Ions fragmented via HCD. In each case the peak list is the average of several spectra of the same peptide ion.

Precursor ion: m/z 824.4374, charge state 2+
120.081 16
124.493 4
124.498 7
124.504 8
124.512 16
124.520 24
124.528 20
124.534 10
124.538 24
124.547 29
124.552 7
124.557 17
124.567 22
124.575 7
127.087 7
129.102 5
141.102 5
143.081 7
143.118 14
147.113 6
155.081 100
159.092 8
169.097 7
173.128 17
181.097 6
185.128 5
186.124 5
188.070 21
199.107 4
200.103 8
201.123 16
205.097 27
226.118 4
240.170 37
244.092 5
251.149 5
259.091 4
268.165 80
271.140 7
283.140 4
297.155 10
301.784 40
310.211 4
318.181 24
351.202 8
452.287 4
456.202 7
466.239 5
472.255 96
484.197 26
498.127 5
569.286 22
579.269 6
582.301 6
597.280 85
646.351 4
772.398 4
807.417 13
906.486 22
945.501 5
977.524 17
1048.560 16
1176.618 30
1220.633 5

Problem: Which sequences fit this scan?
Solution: MSQHLPLVAAQPGIW
Conf.: almost certain, 99%

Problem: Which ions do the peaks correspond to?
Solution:
ion	m/z
y4	472.255
b5	597.280
PGI internal	268.165
b11	1176.618
y1	205.097
b4	484.197
y2	318.181
b8	906.486
a5	569.286
b9	977.524
b10	1048.560
b7	807.417
AQP internal	297.155
immonium W	159.092
AAQ internal	271.140
a4	456.202
b5-H2O	579.269
SQHL internal	466.239
PLV internal	310.211
QPG internal	283.140
PLVAA internal	452.287